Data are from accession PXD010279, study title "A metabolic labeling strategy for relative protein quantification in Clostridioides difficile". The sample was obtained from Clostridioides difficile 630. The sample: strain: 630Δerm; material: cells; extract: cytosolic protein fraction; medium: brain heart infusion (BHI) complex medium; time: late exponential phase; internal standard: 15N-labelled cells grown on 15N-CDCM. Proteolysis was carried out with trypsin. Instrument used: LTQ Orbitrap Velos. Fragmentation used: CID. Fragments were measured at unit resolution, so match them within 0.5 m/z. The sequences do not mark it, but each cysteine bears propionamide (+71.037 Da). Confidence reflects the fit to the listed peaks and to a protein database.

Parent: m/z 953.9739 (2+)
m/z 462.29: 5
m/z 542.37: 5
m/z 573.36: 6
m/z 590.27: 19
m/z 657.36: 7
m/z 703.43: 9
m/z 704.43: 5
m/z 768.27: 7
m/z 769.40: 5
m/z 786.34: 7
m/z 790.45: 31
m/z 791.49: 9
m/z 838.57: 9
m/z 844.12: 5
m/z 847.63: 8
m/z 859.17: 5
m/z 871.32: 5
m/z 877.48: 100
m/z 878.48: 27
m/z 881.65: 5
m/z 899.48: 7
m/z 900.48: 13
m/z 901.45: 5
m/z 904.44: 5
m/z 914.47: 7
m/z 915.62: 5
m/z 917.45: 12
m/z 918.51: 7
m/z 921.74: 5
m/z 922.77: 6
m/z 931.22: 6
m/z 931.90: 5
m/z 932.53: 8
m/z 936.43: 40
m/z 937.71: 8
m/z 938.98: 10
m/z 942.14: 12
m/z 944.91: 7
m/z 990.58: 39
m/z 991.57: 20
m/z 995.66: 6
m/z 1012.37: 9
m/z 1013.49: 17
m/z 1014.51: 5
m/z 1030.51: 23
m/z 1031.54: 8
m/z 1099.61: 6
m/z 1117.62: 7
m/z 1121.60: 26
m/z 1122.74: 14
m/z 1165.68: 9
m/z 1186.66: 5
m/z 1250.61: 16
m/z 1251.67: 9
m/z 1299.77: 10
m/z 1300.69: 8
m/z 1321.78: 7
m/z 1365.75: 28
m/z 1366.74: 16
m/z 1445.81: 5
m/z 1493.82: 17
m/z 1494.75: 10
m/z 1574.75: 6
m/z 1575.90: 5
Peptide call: VNSLQDEMISSIQESVK
Match confidence: 99%
PTMs: none | Monoisotopic mass: 1905.9354 Da | Bond coverage: 13 of 16 | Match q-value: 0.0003 | Protein match: Peptidase, M20A family (CD630_19720, Q187T4) | Position in protein: 9-25 | Species: Clostridioides difficile | Neutral mass: 1905.933 Da | Order not shown by the fragments: S3-L4, S15-K17
Assignments:
462.29 → y4
542.37 → b5
573.36 → y5-NH3
590.27 → y5
657.36 → b6
703.43 → y6
704.43 → y6 iso1
768.27 → b7-H2O
786.34 → b7
790.45 → y7
791.49 → y7 iso1
838.57 → y15-H2O++
847.63 → y15++
877.48 → y8
878.48 → y8 iso1
899.48 → b8-H2O
900.48 → b8-NH3
901.45 → b8-NH3 iso1
904.44 → y16++
917.45 → b8
918.51 → b8 iso1
990.58 → y9
991.57 → y9 iso1
1013.49 → b9-NH3
1014.51 → b9-NH3 iso1
1030.51 → b9
1031.54 → b9 iso1
1099.61 → b10-H2O
1117.62 → b10
1121.60 → y10
1122.74 → y10 iso1
1186.66 → b11-H2O
1250.61 → y11
1251.67 → y11 iso1
1299.77 → b12-H2O
1365.75 → y12
1366.74 → y12 iso1
1445.81 → b13
1493.82 → y13
1494.75 → y13 iso1
1574.75 → b14
1575.90 → b14 iso1